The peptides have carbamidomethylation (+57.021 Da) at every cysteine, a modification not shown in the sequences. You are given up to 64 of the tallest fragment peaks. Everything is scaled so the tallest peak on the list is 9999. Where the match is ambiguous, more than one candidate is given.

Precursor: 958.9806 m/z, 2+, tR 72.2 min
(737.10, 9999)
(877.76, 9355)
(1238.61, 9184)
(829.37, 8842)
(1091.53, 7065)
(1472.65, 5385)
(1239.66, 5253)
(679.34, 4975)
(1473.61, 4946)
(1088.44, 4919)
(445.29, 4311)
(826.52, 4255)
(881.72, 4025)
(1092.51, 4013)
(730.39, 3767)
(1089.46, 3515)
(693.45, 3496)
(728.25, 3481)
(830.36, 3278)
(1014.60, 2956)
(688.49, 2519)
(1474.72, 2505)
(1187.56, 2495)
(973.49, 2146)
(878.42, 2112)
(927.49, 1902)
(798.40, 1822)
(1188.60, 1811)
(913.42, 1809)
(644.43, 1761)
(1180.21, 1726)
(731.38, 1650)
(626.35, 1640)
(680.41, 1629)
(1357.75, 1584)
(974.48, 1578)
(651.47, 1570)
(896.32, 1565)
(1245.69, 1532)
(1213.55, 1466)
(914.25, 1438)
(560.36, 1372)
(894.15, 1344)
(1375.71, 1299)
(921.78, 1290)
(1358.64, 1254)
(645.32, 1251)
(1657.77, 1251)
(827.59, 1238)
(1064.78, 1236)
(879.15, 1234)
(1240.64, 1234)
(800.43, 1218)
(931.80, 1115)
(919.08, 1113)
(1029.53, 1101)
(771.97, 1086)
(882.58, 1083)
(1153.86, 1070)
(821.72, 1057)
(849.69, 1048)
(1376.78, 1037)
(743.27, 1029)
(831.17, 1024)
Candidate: [Gln->pyro-Glu]-QYGLPHFFDVGIDGQIK
Est. probability: 99%
Molecular formula: C91H129N21O25
Monoisotopic mass: 1915.9468 Da
Explained intensity: 60%
Taxon: Trypanosoma cruzi
Order not fixed by the main ion series: Q1-P5, G11-I12, G14-Q15, I16-K17
Annotation:
(737.10, 9999) "y13²⁺ or b13²⁺"
(877.76, 9355) "?"
(1238.61, 9184) "y11"
(829.37, 8842) "y8"
(1091.53, 7065) "y10"
(1472.65, 5385) "y13 or b13"
(1239.66, 5253) "y11+i"
(679.34, 4975) "b6"
(1473.61, 4946) "?"
(1088.44, 4919) "b9"
(445.29, 4311) "y4"
(826.52, 4255) "b7"
(881.72, 4025) "?"
(1092.51, 4013) "y10+i"
(730.39, 3767) "y7"
(1089.46, 3515) "b9+i"
(693.45, 3496) "?"
(728.25, 3481) "?"
(830.36, 3278) "y8+i"
(1014.60, 2956) "?"
(688.49, 2519) "y12²⁺"
(1474.72, 2505) "?"
(1187.56, 2495) "b10"
(973.49, 2146) "b8"
(878.42, 2112) "?"
(927.49, 1902) "y9-NH3"
(798.40, 1822) "a7"
(1188.60, 1811) "b10+i"
(913.42, 1809) "?"
(644.43, 1761) "?"
(1180.21, 1726) "?"
(731.38, 1650) "y7+i"
(626.35, 1640) "?"
(680.41, 1629) "b6+i"
(1357.75, 1584) "b12 or y12-H2O"
(974.48, 1578) "b8+i"
(651.47, 1570) "?"
(896.32, 1565) "?"
(1245.69, 1532) "?"
(1213.55, 1466) "?"
(914.25, 1438) "?"
(560.36, 1372) "y5"
(894.15, 1344) "?"
(1375.71, 1299) "y12"
(921.78, 1290) "?"
(1358.64, 1254) "?"
(645.32, 1251) "?"
(1657.77, 1251) "b15"
(827.59, 1238) "b7+i"
(1064.78, 1236) "?"
(879.15, 1234) "?"
(1240.64, 1234) "?"
(800.43, 1218) "?"
(931.80, 1115) "?"
(919.08, 1113) "?"
(1029.53, 1101) "?"
(771.97, 1086) "?"
(882.58, 1083) "?"
(1153.86, 1070) "?"
(821.72, 1057) "?"
(849.69, 1048) "?"
(1376.78, 1037) "y12+i"
(743.27, 1029) "?"
(831.17, 1024) "?"

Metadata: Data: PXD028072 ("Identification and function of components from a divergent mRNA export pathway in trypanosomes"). Species: Trypanosoma cruzi Dm28c. Conditions of this sample: strain: Dm28c; genotype: wild type. Enzymatic digestion was performed using trypsin. The peptides were measured on LTQ Orbitrap XL ETD. Expect fragment mass errors of up to 0.5 m/z.